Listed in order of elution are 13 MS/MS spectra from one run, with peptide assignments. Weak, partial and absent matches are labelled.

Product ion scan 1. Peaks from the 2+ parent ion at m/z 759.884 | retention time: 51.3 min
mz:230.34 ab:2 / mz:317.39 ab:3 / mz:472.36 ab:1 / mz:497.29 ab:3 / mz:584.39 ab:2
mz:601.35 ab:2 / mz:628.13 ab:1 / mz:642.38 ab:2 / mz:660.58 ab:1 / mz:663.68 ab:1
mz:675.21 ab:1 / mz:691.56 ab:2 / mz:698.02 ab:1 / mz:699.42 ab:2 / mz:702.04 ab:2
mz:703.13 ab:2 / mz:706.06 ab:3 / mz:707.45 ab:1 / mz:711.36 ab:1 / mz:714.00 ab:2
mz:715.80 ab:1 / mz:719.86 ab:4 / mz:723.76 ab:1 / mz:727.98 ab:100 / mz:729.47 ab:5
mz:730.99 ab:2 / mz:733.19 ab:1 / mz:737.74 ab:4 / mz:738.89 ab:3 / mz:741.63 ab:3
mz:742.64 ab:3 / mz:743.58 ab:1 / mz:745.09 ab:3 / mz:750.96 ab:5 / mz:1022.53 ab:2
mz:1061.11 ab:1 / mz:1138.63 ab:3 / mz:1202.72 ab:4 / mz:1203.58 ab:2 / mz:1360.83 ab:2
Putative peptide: [+229.1629]-SPM[+15.9949]QTTMPPQR
Assignment confidence: 0.80
Also possible: another sequence or form 0.20
Fragment ions:
* 317.39 = b1+
* 497.29 = y4+
* 729.47 = y6+
* 750.96 = precursor-H2O++
* 1022.53 = b7+
* 1202.72 = y10+
* 1203.58 = y10+ isotope

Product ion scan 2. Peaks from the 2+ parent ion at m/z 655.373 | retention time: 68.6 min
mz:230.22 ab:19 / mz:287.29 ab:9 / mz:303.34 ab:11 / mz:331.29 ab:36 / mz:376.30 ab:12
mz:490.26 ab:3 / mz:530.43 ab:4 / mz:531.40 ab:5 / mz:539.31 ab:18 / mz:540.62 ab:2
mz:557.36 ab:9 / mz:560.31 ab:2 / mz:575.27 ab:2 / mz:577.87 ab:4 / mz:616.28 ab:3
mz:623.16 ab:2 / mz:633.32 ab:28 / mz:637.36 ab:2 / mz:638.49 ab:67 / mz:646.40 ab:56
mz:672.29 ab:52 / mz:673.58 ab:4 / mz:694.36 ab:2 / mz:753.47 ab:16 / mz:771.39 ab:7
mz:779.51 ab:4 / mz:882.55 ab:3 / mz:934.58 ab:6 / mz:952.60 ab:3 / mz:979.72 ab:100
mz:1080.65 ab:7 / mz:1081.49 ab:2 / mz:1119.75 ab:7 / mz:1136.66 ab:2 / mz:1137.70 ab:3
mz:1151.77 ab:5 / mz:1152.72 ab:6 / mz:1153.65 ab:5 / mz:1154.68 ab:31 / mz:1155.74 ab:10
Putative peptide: [+229.1629]-TPEDVYK[+229.1629]
Assignment confidence: 0.99
Modifications: a TMT 6/10/11-plex tag on the N-terminus and a TMT 6/10/11-plex tag on K7
Formula: C54[13C]8H98N10[15N]2O18
Calculated mass: 1308.7331 Da
Taxon: Paratrimastix pyriformis
Fragment ions:
* 303.34 = a1+
* 331.29 = b1+
* 376.30 = y1+
* 490.26 = y6++
* 539.31 = y2+ or b3-H2O+
* 557.36 = b3+
* 638.49 = y3+
* 646.40 = precursor-H2O++
* 672.29 = b4+
* 753.47 = y4+
* 771.39 = b5+
* 882.55 = y5+
* 934.58 = b6+
* 979.72 = y6+

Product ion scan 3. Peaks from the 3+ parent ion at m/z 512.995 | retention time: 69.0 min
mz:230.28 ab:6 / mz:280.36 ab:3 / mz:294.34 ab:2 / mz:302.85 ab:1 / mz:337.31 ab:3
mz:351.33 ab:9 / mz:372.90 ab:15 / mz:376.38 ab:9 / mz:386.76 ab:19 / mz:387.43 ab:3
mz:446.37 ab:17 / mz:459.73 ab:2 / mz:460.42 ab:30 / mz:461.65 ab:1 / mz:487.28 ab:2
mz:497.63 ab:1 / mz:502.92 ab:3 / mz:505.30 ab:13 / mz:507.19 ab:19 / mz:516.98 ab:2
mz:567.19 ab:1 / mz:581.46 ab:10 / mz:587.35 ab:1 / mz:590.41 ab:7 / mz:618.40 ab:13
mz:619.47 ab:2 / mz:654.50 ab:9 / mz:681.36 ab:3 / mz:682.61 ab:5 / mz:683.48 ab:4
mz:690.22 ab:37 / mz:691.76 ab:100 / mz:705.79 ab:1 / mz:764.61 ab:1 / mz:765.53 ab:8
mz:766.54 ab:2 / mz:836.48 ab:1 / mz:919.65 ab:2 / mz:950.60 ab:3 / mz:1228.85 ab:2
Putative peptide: [+229.1629]-K[+229.1629]NAFIEK[+229.1629]
Assignment confidence: 0.99
Modifications: a TMT 6/10/11-plex tag on the N-terminus, a TMT 6/10/11-plex tag on K1 and a TMT 6/10/11-plex tag on K7
Formula: C63[13C]12H124N13[15N]3O17
Calculated mass: 1535.9644 Da
Taxon: Paratrimastix pyriformis
Fragment ions:
* 294.34 = b1++
* 351.33 = b2++
* 376.38 = y1+
* 386.76 = b3++
* 460.42 = b4++
* 505.30 = y2+
* 507.19 = precursor-H2O+++
* 581.46 = b6++
* 618.40 = y3+
* 619.47 = y3+ isotope
* 765.53 = y4+
* 766.54 = y4+ isotope
* 836.48 = y5+
* 919.65 = b4+
* 950.60 = y6+

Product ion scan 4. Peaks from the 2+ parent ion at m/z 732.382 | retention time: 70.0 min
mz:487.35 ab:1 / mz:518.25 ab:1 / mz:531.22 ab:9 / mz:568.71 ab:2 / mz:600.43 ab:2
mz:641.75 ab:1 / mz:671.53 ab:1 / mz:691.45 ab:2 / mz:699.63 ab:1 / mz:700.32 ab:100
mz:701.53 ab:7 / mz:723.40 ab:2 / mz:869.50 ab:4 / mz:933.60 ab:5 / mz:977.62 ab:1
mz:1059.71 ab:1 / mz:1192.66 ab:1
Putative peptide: [+229.1629]-GTVIAM[+15.9949]DC[+57.0215]VPR
Assignment confidence: 0.90
Modifications: a TMT 6/10/11-plex tag on the N-terminus, oxidation on M6 and carbamidomethylation on C8
Formula: C58[13C]4H107N16[15N]O19S2
Calculated mass: 1462.7475 Da
Taxon: Paratrimastix pyriformis
Fragment ions:
* 487.35 = b3+
* 531.22 = y4+
* 600.43 = b4+
* 671.53 = b5+
* 723.40 = precursor-H2O++
* 933.60 = b7+
* 1192.66 = b9+

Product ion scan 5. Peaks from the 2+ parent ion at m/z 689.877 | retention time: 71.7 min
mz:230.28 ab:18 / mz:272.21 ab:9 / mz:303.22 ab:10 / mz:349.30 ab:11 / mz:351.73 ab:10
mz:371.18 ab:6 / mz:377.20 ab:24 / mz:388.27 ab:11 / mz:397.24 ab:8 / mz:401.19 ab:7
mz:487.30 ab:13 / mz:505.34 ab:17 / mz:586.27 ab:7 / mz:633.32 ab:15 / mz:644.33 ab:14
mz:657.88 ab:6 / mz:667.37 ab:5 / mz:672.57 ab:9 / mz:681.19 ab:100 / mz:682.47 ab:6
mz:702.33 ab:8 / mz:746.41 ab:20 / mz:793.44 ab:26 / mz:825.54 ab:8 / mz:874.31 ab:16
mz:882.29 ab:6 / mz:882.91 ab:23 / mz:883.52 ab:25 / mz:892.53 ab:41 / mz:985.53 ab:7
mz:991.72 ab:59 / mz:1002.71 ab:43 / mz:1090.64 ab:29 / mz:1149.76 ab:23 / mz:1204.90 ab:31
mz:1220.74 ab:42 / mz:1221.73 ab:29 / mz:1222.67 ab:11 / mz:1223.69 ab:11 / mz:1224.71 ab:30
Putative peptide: [+229.1629]-FQQC[+57.0215]VVVNR
Assignment confidence: 0.99
Modifications: a TMT 6/10/11-plex tag on the N-terminus and carbamidomethylation on C4
Formula: C57[13C]4H100N17[15N]O16S
Calculated mass: 1377.7390 Da
Taxon: Paratrimastix pyriformis
Fragment ions:
* 272.21 = y2-NH3+
* 349.30 = a1+
* 371.18 = y3-NH3+
* 377.20 = b1+
* 388.27 = y3+
* 487.30 = y4+ or b2-H2O+
* 505.34 = b2+
* 586.27 = y5+
* 633.32 = b3+
* 681.19 = precursor-H2O++
* 746.41 = y6+
* 793.44 = b4+
* 892.53 = b5+
* 985.53 = y8-NH3+
* 991.72 = b6+
* 1002.71 = y8+
* 1090.64 = b7+

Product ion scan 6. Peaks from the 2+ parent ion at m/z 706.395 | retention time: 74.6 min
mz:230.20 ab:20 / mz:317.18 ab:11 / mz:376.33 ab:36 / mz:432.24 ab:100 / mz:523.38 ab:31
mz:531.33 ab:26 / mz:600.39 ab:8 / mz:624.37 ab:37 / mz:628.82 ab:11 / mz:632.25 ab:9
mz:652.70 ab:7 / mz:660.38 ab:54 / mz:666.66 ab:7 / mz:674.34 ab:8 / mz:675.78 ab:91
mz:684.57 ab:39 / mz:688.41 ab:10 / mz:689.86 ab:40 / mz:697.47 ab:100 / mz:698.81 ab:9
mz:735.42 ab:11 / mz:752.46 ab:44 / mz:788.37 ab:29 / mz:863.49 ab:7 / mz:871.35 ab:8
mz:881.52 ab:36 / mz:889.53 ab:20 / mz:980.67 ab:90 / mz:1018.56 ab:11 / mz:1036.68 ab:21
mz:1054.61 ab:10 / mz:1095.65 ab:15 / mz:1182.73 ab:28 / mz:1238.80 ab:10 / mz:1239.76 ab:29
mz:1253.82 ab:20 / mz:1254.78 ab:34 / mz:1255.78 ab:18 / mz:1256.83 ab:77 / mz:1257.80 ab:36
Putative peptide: [+229.1629]-SDVEQTFK[+229.1629]
Assignment confidence: 0.99
Modifications: a TMT 6/10/11-plex tag on the N-terminus and a TMT 6/10/11-plex tag on K8
Formula: C57[13C]8H104N12[15N]2O20
Calculated mass: 1410.7760 Da
Taxon: Paratrimastix pyriformis
Fragment ions:
* 317.18 = b1+
* 376.33 = y1+
* 432.24 = b2+
* 523.38 = y2+
* 531.33 = b3+
* 624.37 = y3+
* 660.38 = b4+
* 697.47 = precursor-H2O++
* 735.42 = y4-NH3+
* 752.46 = y4+
* 788.37 = b5+
* 863.49 = y5-H2O+
* 881.52 = y5+
* 889.53 = b6+
* 980.67 = y6+
* 1018.56 = b7-H2O+
* 1036.68 = b7+
* 1095.65 = y7+

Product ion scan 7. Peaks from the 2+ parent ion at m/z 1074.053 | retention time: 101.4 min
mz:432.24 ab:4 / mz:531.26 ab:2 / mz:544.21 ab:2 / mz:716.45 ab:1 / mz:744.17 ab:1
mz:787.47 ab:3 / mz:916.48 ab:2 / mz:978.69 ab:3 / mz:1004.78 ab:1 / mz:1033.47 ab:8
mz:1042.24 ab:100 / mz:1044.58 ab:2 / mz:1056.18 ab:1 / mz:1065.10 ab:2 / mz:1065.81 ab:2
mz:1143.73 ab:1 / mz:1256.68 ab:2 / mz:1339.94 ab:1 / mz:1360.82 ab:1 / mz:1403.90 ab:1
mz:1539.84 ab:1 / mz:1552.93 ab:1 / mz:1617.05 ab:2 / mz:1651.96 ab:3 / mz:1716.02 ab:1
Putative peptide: [+229.1629]-SDVGGVM[+15.9949]LNIENEAQVAR
Assignment confidence: 0.90
Modifications: a TMT 6/10/11-plex tag on the N-terminus and oxidation on M7
Formula: C86[13C]4H152N25[15N]O32S
Calculated mass: 2146.0891 Da
Taxon: Paratrimastix pyriformis
Fragment ions:
* 432.24 = b2+
* 531.26 = b3+
* 544.21 = y5+
* 787.47 = y7+
* 916.48 = y8+
* 1065.10 = precursor-H2O++
* 1256.68 = y11+
* 1360.82 = b11+

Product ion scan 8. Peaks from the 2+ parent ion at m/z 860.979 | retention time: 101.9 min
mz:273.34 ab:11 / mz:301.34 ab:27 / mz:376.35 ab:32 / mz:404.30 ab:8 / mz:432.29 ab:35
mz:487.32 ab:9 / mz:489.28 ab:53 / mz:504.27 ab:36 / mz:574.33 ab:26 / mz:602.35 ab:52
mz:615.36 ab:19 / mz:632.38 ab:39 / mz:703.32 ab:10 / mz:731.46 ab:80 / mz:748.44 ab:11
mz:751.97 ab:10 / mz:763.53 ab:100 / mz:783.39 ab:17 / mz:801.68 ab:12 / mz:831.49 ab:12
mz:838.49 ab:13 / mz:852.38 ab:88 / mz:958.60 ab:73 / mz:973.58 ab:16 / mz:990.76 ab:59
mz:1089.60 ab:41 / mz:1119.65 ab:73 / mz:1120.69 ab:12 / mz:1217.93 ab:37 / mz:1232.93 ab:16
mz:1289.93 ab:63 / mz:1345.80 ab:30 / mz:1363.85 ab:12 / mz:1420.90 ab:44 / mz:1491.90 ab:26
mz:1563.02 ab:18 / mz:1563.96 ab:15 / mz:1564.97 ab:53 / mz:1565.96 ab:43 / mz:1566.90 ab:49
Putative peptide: [+229.1629]-AMGIEQVMQQK[+229.1629]
Assignment confidence: 0.99
Modifications: a TMT 6/10/11-plex tag on the N-terminus and a TMT 6/10/11-plex tag on K11
Formula: C68[13C]8H131N17[15N]2O21S2
Calculated mass: 1719.9417 Da
Taxon: Paratrimastix pyriformis
Fragment ions:
* 273.34 = a1+
* 301.34 = b1+
* 376.35 = y1+
* 404.30 = a2+
* 432.29 = b2+
* 487.32 = y2-NH3+
* 489.28 = b3+
* 504.27 = y2+
* 574.33 = a4+
* 602.35 = b4+
* 615.36 = y3-NH3+
* 632.38 = y3+
* 731.46 = b5+
* 763.53 = y4+
* 831.49 = a6+
* 852.38 = precursor-H2O++
* 958.60 = b7+
* 973.58 = y6-NH3+
* 990.76 = y6+
* 1089.60 = b8+
* 1119.65 = y7+
* 1120.69 = y7+ isotope
* 1217.93 = b9+
* 1232.93 = y8+
* 1289.93 = y9+
* 1345.80 = b10+
* 1420.90 = y10+

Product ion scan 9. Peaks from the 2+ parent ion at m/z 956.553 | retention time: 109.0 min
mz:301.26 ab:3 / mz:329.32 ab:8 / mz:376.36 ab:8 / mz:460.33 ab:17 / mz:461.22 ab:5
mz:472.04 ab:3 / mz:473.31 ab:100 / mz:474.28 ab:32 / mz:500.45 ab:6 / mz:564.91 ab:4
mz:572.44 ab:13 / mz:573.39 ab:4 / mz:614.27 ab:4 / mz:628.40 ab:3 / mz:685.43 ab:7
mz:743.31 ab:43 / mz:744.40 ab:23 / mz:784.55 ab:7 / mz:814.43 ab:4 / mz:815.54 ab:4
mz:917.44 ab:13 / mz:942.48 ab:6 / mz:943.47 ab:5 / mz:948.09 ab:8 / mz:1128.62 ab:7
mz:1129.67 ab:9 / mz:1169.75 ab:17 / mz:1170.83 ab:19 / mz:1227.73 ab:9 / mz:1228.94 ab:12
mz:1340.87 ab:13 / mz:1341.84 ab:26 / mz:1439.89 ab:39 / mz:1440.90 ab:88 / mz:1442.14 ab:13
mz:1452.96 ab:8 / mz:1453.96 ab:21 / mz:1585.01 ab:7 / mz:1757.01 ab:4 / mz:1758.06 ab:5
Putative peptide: [+229.1629]-VMPADAQGEVLVPK[+229.1629]
Assignment confidence: 0.99
Modifications: a TMT 6/10/11-plex tag on the N-terminus and a TMT 6/10/11-plex tag on K14
Formula: C80[13C]8H148N18[15N]2O24S
Calculated mass: 1911.0905 Da
Taxon: Paratrimastix pyriformis
Fragment ions:
* 301.26 = a1+
* 329.32 = b1+
* 376.36 = y1+
* 460.33 = b2+
* 461.22 = b2+ isotope
* 473.31 = y2+
* 474.28 = y2+ isotope
* 572.44 = y3+
* 573.39 = y3+ isotope
* 628.40 = b4+
* 685.43 = y4+
* 743.31 = b5+
* 744.40 = b5+ isotope
* 784.55 = y5+
* 814.43 = b6+
* 942.48 = b7+
* 1128.62 = b9+
* 1169.75 = y9+
* 1227.73 = b10+
* 1340.87 = b11+
* 1439.89 = b12+
* 1452.96 = y12+

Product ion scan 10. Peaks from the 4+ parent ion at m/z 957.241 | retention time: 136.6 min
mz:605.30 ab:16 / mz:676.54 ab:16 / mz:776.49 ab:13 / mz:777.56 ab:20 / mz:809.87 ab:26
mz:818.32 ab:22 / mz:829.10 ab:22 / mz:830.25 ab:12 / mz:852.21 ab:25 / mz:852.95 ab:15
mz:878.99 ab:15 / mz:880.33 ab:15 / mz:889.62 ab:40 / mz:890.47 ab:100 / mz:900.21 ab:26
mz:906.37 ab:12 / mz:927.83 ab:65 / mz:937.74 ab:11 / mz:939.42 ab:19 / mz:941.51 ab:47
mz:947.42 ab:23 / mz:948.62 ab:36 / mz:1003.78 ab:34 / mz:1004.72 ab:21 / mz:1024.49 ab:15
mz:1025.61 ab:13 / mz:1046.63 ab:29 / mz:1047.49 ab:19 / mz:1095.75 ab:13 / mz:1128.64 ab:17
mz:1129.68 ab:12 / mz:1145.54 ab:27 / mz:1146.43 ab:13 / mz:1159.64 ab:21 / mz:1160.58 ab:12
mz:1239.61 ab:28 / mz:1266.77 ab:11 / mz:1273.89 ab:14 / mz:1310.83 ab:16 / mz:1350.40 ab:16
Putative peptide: [+229.1629]-ALIDEGYHPPTM[+15.9949]YFPLVVHGALLVEPSENESR
Assignment confidence: 0.90
Modifications: a TMT 6/10/11-plex tag on the N-terminus and oxidation on M12
Formula: C171[13C]4H266N41[15N]O52S
Calculated mass: 3824.9287 Da
Fragment ions:
* 818.32 = y7+
* 900.21 = y24+++
* 927.83 = b23+++
* 947.42 = y8+
* 1003.78 = b25+++
* 1095.75 = b17++
* 1128.64 = b8+ or y20++
* 1159.64 = y10+
* 1160.58 = y10+ isotope

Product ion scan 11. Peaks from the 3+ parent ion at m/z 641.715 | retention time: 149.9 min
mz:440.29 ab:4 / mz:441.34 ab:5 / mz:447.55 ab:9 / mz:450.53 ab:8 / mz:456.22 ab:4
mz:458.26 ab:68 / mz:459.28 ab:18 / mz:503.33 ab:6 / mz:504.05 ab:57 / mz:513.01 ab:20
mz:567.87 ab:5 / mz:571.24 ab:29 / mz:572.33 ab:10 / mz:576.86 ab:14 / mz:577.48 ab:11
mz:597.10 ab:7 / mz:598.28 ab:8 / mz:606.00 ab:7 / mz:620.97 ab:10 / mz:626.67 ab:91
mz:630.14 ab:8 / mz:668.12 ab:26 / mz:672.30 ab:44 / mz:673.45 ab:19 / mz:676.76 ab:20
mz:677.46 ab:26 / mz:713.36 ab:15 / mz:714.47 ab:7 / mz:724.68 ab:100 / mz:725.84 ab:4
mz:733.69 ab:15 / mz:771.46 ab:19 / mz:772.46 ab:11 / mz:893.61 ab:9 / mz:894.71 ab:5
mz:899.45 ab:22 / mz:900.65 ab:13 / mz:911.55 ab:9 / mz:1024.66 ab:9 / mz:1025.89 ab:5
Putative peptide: [+229.1629]-AAIIDPTLQVTLPWR
Assignment confidence: 0.99
Modifications: a TMT 6/10/11-plex tag on the N-terminus
Formula: C87[13C]4H148N21[15N]O23
Calculated mass: 1922.1192 Da
Taxon: Paratrimastix pyriformis
Fragment ions:
* 440.29 = y3-H2O+
* 450.53 = y7++
* 456.22 = b7++
* 458.26 = y3+
* 459.28 = y3+ isotope
* 504.05 = b8-H2O++
* 513.01 = b8++
* 567.87 = b9-H2O++
* 571.24 = y4+
* 572.33 = y4+ isotope
* 576.86 = b9++
* 598.28 = b4+
* 606.00 = y10++
* 626.67 = b10++
* 668.12 = b11-H2O++
* 672.30 = y5+
* 673.45 = y5+ isotope
* 676.76 = b11++
* 713.36 = b5+
* 714.47 = b5+ isotope
* 724.68 = b12-H2O++
* 733.69 = b12++
* 771.46 = y6+
* 772.46 = y6+ isotope
* 899.45 = y7+
* 900.65 = y7+ isotope
* 911.55 = b7+
* 1024.66 = b8+

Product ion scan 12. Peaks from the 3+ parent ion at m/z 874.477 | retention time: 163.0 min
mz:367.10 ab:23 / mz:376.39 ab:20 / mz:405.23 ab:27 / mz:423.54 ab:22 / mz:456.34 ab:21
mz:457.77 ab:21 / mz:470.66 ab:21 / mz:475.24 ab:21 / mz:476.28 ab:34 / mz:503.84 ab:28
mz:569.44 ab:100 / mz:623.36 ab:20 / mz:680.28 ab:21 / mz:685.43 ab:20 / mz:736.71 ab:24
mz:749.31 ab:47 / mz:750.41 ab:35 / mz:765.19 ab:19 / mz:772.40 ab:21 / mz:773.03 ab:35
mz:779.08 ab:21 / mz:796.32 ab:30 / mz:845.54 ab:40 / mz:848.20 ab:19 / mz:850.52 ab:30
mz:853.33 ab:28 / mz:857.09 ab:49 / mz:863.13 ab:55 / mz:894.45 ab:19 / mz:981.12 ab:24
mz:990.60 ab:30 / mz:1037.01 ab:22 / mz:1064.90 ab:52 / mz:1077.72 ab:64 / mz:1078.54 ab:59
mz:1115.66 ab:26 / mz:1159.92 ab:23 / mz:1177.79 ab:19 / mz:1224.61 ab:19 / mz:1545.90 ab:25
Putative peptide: [+229.1629]-LLLPGPDAAPALSADIQSWATER
Assignment confidence: 0.90
Modifications: a TMT 6/10/11-plex tag on the N-terminus
Formula: C115[13C]4H190N29[15N]O36
Calculated mass: 2620.4064 Da
Taxon: Paratrimastix pyriformis
Fragment ions:
* 405.23 = y3+
* 456.34 = b2+
* 476.28 = y4+
* 503.84 = b8++
* 569.44 = b3+
* 623.36 = b11++ or y11-H2O++
* 749.31 = y6+
* 773.03 = y14++
* 990.60 = y8+
* 1064.90 = b19-H2O++
* 1077.72 = b9+
* 1159.92 = b21++
* 1224.61 = b22++

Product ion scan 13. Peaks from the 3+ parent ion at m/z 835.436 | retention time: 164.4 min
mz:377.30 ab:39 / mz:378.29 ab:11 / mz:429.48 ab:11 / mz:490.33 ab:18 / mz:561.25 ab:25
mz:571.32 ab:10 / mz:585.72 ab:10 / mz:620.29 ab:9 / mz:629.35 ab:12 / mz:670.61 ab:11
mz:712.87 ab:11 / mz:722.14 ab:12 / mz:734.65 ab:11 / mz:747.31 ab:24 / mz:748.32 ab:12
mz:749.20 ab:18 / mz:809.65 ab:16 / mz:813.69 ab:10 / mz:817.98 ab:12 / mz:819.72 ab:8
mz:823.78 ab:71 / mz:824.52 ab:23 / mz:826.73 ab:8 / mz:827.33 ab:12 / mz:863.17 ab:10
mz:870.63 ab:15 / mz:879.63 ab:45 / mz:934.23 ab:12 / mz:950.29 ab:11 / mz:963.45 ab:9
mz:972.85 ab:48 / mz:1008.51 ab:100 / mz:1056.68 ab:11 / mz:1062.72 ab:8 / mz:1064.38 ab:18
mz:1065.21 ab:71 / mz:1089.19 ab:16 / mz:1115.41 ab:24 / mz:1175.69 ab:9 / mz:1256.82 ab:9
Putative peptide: [+229.1629]-ILIDEENLSWEDAWAITTR
Assignment confidence: 0.90
Modifications: a TMT 6/10/11-plex tag on the N-terminus
Formula: C110[13C]4H175N26[15N]O36
Calculated mass: 2503.2798 Da
Taxon: Paratrimastix pyriformis
Fragment ions:
* 377.30 = y3+
* 378.29 = y3+ isotope
* 490.33 = y4+
* 561.25 = y5+
* 712.87 = b10-H2O++
* 722.14 = b10++
* 747.31 = y6+
* 748.32 = y6+ isotope
* 870.63 = b13-H2O++
* 879.63 = b13++
* 963.45 = b14-H2O++
* 972.85 = b14++
* 1056.68 = b7+
* 1064.38 = b16++
* 1115.41 = b17++
* 1256.82 = b9+

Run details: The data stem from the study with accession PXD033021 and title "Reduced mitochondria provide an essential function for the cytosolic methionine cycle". The sample was obtained from Paratrimastix pyriformis. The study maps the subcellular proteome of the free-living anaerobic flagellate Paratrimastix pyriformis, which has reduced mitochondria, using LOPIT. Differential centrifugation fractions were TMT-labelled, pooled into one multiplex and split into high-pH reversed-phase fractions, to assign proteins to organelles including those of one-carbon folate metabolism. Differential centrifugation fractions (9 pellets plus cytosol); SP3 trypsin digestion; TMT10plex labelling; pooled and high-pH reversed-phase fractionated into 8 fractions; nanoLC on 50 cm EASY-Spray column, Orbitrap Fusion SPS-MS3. The digestion used trypsin. Instrument = Orbitrap Fusion; fragmentation = CID. Expect fragment mass errors of up to 0.5 m/z.